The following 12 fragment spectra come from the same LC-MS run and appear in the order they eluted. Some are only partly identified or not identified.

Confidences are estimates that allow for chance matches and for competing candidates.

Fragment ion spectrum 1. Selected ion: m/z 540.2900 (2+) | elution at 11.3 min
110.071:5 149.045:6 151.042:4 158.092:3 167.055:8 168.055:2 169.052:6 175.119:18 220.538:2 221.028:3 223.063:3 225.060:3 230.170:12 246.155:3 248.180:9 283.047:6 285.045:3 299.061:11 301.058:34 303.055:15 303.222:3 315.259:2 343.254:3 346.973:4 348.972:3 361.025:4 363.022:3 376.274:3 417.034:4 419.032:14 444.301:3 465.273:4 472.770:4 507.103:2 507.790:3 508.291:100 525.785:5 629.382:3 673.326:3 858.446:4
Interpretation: [TMT6plex]-ITANM[Oxidation]ER
Confidence: likely
Other candidates: none
Peak assignments: 175.119: y1 +R; 343.254: b1 +[TMT6plex]-I; 444.301: b2 +T; 629.382: b4 +AN; 158.092: y1-NH3; 673.326: y6-CH4SO; 315.259: a1; 508.291: p-CH4SO²⁺; 230.170: cleaved tag

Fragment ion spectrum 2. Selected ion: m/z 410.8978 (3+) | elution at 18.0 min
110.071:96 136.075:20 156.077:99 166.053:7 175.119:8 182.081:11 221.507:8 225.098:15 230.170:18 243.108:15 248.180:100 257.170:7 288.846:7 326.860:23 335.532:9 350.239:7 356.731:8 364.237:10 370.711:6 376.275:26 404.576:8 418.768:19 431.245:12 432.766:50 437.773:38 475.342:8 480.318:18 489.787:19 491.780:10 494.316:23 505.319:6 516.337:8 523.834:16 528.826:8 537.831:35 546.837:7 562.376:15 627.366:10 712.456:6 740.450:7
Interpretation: [TMT6plex]-RDIIHNAY
Confidence: toss-up
Other candidates: none
Peak assignments: 182.081: y1 +Y; 364.237: b4²⁺; 432.766: b5²⁺ +H; 489.787: b6²⁺ +N; 110.071: H immonium; 136.075: Y immonium; 230.170: cleaved tag

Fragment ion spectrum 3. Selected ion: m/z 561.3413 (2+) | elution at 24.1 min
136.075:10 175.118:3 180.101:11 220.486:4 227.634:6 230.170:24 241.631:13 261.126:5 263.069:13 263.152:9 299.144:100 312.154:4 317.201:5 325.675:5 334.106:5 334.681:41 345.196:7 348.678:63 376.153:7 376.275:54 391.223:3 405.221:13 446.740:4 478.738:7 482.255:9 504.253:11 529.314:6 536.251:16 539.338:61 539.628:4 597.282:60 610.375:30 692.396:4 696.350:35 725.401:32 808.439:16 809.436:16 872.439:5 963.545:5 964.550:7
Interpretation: [TMT6plex]-SLMAGGK[TMT6plex]
Confidence: toss-up
Other candidates: none
Peak assignments: 376.275: y1 +K[TMT6plex]; 692.396: y5; 317.201: b1 +[TMT6plex]-S; 230.170: cleaved tag

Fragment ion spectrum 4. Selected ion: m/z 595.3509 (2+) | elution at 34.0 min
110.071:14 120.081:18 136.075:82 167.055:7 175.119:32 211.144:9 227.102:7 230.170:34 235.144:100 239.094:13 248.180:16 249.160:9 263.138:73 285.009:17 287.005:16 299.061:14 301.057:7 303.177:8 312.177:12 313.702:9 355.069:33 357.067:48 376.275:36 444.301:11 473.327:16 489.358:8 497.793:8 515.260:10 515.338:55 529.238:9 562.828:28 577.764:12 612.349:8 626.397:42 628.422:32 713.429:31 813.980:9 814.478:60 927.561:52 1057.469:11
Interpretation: VYLTSPLVAAR
Confidence: near certain
Other candidates: none
Calculated monoisotopic mass: 1188.6867 Da | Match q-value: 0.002 | Order taken from the database: V1-Y2, P6-A10
Peak assignments: 175.119: y1 +R; 626.397: y6; 313.702: y6²⁺; 713.429: y7 +S; 814.478: y8 +T; 927.561: y9 +L; 263.138: b2 +VY; 235.144: a2; 211.144: internal-PL; 136.075: Y immonium

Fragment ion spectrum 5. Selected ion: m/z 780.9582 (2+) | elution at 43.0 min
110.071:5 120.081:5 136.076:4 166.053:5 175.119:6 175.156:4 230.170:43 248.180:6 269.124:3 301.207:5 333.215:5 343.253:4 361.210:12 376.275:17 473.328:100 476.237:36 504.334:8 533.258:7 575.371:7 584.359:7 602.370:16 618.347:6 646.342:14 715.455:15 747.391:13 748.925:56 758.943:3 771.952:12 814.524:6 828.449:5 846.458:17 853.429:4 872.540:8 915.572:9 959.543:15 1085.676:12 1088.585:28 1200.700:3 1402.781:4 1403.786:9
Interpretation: [TMT6plex]-MDGLTVIEPK[TMT6plex]
Confidence: near certain
Other candidates: none
Calculated monoisotopic mass: 1559.8999 Da | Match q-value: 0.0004 | Species: Oceanidesulfovibrio marinus | Order taken from the database: none
Peak assignments: 376.275: y1 +K[TMT6plex]; 473.328: y2 +P; 602.370: y3 +E; 715.455: y4 +I; 814.524: y5 +V; 915.572: y6 +T; 1085.676: y8 +GL; 1200.700: y9 +D; 361.210: b1 +[TMT6plex]-M; 476.237: b2 +D; 533.258: b3 +G; 646.342: b4 +L; 747.391: b5 +T; 846.458: b6 +V; 959.543: b7 +I; 1088.585: b8 +E; 584.359: y3-H2O; 828.449: b6-H2O; 333.215: a1; 618.347: a4; 771.952: p-H2O²⁺; 230.170: cleaved tag

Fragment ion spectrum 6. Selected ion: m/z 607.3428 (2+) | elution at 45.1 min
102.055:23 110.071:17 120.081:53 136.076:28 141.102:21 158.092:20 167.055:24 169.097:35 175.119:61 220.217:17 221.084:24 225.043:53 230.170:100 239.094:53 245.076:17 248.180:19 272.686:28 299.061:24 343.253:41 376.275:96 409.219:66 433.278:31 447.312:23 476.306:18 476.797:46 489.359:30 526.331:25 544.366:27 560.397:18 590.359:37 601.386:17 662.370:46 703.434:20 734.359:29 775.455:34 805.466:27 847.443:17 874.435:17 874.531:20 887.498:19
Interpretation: [TMT6plex]-ILFSN[Deamidated]SFR
Confidence: toss-up
Other candidates: none
Peak assignments: 175.119: y1 +R; 409.219: y3 +SF; 343.253: b1 +[TMT6plex]-I; 805.466: b5; 158.092: y1-NH3; 120.081: F immonium; 230.170: cleaved tag

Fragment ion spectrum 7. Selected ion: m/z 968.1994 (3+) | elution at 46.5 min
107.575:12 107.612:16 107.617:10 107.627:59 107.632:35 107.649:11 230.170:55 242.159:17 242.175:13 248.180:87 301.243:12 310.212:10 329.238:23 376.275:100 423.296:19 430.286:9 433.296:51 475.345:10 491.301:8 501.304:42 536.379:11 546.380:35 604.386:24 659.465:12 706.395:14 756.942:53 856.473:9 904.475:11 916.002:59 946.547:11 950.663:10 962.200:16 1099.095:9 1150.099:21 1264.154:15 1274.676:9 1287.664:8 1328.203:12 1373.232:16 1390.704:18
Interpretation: [TMT6plex]-LDAK[TMT6plex]DPM[Oxidation]PEAVDAIN[Deamidated]MQLVK[TMT6plex]
Confidence: long shot
Other candidates: [TMT6plex]-LDAK[TMT6plex]DPM[Oxidation]PEAVDAINMQ[Deamidated]LVK[TMT6plex] (long shot); [TMT6plex]-LDAK[TMT6plex]DPMPEAVDAINM[Oxidation]QLVK[TMT6plex] with an M+1 precursor (long shot)
Peak assignments under the best match: 376.275: y1 +K[TMT6plex]; 475.345: y2 +V; 501.304: b5²⁺; 1264.154: b19²⁺; 430.286: a2; 962.200: p-H2O³⁺; 230.170: cleaved tag

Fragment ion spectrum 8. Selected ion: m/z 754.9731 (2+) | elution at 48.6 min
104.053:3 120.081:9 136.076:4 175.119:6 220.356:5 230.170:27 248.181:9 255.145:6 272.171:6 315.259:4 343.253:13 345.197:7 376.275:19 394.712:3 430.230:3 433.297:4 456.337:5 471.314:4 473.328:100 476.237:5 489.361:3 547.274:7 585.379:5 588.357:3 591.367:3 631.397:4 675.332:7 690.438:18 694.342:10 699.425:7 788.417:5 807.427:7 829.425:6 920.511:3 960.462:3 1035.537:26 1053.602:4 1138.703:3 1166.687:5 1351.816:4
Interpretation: [TMT6plex]-LLEQGLGVVVPR
Confidence: very likely
Other candidates: none
Calculated monoisotopic mass: 1507.9289 Da | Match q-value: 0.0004 | Order taken from the database: Q4-V9
Peak assignments: 175.119: y1 +R; 272.171: y2 +P; 1053.602: y10; 1166.687: y11 +L; 343.253: b1 +[TMT6plex]-L; 456.337: b2 +L; 585.379: b3 +E; 1138.703: b9; 255.145: y2-NH3; 315.259: a1; 230.170: cleaved tag

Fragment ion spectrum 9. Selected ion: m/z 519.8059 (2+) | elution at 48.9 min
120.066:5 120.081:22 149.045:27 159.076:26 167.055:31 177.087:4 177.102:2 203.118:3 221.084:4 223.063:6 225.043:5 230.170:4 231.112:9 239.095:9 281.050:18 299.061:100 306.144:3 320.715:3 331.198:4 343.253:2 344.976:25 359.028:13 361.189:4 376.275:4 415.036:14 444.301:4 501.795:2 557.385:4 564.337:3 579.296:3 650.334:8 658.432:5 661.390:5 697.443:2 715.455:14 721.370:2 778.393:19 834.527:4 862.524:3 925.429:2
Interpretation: [TMT6plex]-LTLTGFGT
Confidence: near certain
Other candidates: none
Calculated monoisotopic mass: 1037.5960 Da | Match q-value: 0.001 | Species: Oceanidesulfovibrio marinus | Order taken from the database: none
Peak assignments: 120.066: y1 +T; 177.087: y2 +G; 343.253: b1 +[TMT6plex]-L; 444.301: b2 +T; 557.385: b3 +L; 658.432: b4 +T; 715.455: b5 +G; 862.524: b6 +F; 159.076: y2-H2O; 306.144: y3-H2O; 697.443: b5-H2O; 834.527: a6; 120.081: F immonium; 230.170: cleaved tag

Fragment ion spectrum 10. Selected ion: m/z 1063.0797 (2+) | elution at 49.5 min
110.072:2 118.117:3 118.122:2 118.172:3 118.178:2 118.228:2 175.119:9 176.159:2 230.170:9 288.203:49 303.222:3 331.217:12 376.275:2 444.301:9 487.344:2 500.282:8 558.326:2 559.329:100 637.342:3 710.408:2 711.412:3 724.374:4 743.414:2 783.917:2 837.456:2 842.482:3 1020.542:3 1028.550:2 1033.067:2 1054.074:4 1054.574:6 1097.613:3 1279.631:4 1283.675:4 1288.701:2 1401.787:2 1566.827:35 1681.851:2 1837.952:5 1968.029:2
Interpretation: [TMT6plex]-TLDPSVGEFLLSHPDIR
Confidence: near certain
Other candidates: none
Calculated monoisotopic mass: 2124.1418 Da | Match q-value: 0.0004 | Species: Oceanidesulfovibrio marinus | Order taken from the database: P4-S5, G7-E8, F9-L10, P14-D15
Peak assignments: 175.119: y1 +R; 288.203: y2 +I; 500.282: y4 +PD; 637.342: y5 +H; 724.374: y6 +S; 837.456: y7 +L; 1097.613: y9 +FL; 1283.675: y11 +GE; 1566.827: y14 +PSV; 783.917: y14²⁺; 1681.851: y15 +D; 331.217: b1 +[TMT6plex]-T; 444.301: b2 +L; 559.329: b3 +D; 743.414: b5 +PS; 842.482: b6 +V; 1028.550: b8 +GE; 1288.701: b10 +FL; 1401.787: b11 +L; 1837.952: b15; 303.222: a1; 1054.074: p-H2O²⁺; 1054.574: p-NH3²⁺; 110.072: H immonium; 230.170: cleaved tag

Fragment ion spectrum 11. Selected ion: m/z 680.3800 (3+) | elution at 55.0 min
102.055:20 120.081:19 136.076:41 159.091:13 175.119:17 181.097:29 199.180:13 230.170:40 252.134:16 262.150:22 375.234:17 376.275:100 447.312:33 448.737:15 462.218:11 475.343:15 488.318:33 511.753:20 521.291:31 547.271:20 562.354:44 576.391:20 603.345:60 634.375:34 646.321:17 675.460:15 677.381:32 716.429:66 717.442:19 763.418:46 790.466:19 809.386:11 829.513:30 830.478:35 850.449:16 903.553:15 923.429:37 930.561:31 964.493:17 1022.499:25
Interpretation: [TMT6plex]-GEETYNVILLDWK[TMT6plex] with an M+1 precursor
Confidence: near certain
Other candidates: none
Calculated monoisotopic mass: 2037.1188 Da | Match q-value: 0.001 | Order taken from the database: G1-T4
Peak assignments: 376.275: y1 +K[TMT6plex]; 562.354: y2 +W; 677.381: y3 +D; 790.466: y4 +L; 903.553: y5 +L; 646.321: b4; 809.386: b5 +Y; 923.429: b6 +N; 1022.499: b7 +V; 102.055: E immonium; 136.076: Y immonium; 159.091: W immonium; 230.170: cleaved tag

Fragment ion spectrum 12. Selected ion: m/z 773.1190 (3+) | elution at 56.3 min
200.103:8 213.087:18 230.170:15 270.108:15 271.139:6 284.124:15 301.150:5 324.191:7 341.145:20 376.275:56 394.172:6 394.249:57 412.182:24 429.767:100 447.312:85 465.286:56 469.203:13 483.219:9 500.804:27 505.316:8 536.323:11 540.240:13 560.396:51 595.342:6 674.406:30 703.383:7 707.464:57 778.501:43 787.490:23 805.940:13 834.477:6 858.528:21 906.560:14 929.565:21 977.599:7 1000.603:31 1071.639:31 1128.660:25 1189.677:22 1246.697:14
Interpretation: [TMT6plex]-TVPFLAAAAGPDAQAFIAK[TMT6plex]
Confidence: near certain
Other candidates: none
Calculated monoisotopic mass: 2316.3247 Da | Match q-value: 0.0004 | Order taken from the database: T1-F4, P11-D12
Peak assignments: 376.275: y1 +K[TMT6plex]; 447.312: y2 +A; 560.396: y3 +I; 707.464: y4 +F; 778.501: y5 +A; 906.560: y6 +Q; 977.599: y7 +A; 1189.677: y9 +PD; 595.342: y9²⁺; 1246.697: y10 +G; 674.406: b4; 787.490: b5 +L; 858.528: b6 +A; 929.565: b7 +A; 1000.603: b8 +A; 1071.639: b9 +A; 1128.660: b10 +G; 200.103: internal-AQ; 213.087: internal-PD; 270.108: internal-GPD; 271.139: internal-AQA; 284.124: internal-PDA; 341.145: internal-AGPD; 412.182: internal-PDAQ; 483.219: internal-PDAQA; 230.170: cleaved tag

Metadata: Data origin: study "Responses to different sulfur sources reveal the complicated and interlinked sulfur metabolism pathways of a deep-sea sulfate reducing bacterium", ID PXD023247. The sample derives from Oceanidesulfovibrio marinus. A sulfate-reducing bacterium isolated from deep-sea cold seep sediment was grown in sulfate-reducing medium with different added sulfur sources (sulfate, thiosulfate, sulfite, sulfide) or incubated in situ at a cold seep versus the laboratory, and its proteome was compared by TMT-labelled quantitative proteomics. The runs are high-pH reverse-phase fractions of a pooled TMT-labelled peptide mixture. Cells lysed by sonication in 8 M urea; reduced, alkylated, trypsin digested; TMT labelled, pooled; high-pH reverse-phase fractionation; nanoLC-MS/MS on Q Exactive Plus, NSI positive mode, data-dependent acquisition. Experimental condition: run type: fraction series; strain: CS1; material: cells. Protease for the digest: trypsin. Instrument and fragmentation method: Q Exactive Plus, HCD.